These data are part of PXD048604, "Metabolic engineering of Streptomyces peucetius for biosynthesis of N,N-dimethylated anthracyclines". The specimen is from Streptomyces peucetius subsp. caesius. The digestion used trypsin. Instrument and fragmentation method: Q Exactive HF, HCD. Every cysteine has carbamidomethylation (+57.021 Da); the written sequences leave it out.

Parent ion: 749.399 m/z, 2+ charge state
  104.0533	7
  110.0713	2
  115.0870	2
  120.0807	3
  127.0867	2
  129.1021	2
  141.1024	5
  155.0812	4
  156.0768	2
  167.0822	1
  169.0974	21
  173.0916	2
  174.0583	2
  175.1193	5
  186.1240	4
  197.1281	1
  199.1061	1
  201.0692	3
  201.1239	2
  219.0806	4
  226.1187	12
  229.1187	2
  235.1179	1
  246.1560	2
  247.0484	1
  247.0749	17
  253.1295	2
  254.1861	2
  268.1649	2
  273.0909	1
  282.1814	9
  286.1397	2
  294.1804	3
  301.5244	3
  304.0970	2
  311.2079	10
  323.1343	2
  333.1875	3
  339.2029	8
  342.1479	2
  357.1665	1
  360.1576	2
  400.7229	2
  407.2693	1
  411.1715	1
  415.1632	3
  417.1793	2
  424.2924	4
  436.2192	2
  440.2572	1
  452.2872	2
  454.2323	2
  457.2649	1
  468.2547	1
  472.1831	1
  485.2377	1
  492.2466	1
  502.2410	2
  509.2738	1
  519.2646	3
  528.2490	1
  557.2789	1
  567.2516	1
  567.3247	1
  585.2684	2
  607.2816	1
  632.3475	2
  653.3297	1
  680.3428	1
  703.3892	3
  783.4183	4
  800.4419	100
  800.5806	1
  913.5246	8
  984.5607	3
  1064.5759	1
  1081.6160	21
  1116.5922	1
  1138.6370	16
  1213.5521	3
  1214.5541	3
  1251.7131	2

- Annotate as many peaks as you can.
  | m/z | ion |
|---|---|
| 175.1193 | y(1)+ +R |
| 246.1560 | y(2)+ +A |
| 333.1875 | y(3)+ +S |
| 519.2646 | y(4)+ +W |
| 632.3475 | y(5)+ +L |
| 703.3892 | y(6)+ +A |
| 800.4419 | y(7)+ +P |
| 400.7229 | y(7)++ |
| 913.5246 | y(8)+ +I |
| 457.2649 | y(8)++ |
| 984.5607 | y(9)+ +A |
| 1081.6160 | y(10)+ +P |
| 1138.6370 | y(11)+ +G |
| 1251.7131 | y(12)+ +L |
| 247.0749 | b(2)+ +MD |
| 360.1576 | b(3)+ +L |
| 417.1793 | b(4)+ +G |
| 585.2684 | b(6)+ +PA |
| 502.2410 | y(4)-NH3+ |
| 783.4183 | y(7)-NH3+ |
| 1064.5759 | y(10)-NH3+ |
| 342.1479 | b(3)-H2O+ |
| 567.2516 | b(6)-H2O+ |
| 680.3428 | b(7)-H2O+ |
| 219.0806 | a(2)+ |
| 127.0867 | int. GP-CO |
| 141.1024 | int. PA-CO |
| 155.0812 | int. GP |
| 169.0974 | int. PA |
| 201.1239 | int. DL-CO |
| 226.1187 | int. GPA |
| 229.1187 | int. DL |
| 268.1649 | int. LGP |
| 282.1814 | int. PAI |
| 286.1397 | int. DLG |
| 339.2029 | int. LGPA |
| 104.0533 | Imm-M |

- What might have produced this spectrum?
  MDLGPAIPALWSAR
Confidence: 99%

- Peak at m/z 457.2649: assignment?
  The ion observed at m/z 457.2649 is y(8)++. It represents the last 8 residues (IPALWSAR), charge 2+.